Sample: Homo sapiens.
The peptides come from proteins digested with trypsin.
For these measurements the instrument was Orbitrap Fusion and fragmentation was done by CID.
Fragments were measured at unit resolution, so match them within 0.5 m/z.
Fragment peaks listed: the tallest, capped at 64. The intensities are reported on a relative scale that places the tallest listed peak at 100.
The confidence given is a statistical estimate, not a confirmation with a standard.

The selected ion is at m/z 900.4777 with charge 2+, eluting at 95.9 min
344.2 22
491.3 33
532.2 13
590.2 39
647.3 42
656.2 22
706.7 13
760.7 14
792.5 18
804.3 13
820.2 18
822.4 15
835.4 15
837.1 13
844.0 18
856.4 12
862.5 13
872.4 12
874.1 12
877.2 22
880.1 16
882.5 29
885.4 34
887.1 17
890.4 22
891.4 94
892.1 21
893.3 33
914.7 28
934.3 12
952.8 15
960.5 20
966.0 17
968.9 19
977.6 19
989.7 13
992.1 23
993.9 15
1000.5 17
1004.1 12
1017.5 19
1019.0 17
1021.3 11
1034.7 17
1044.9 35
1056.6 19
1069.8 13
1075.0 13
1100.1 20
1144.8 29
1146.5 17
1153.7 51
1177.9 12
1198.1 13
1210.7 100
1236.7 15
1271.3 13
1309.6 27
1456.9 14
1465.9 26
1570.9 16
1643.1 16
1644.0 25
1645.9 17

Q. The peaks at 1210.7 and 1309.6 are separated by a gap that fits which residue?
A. The residue mass of valine (V) is 99.1, which matches the gap of 98.9.

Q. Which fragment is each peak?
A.
822.4  y6
1056.6  y8 +PH
1153.7  y9 +P
1210.7  y10 +G
1309.6  y11 +V
1456.9  y12 +F
344.2  b1 +(+229.16)-N
491.3  b2 +F
590.2  b3 +V
647.3  b4 +G
1465.9  b11
960.5  b7-H2O
1236.7  b9-NH3
891.4  precursor-H2O++

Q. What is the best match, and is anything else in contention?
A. (+229.16)-NFVGPPHFQVIC(+57.02)R
Probability correct: 0.90

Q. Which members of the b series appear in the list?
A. b1, b2, b3, b4 and b11.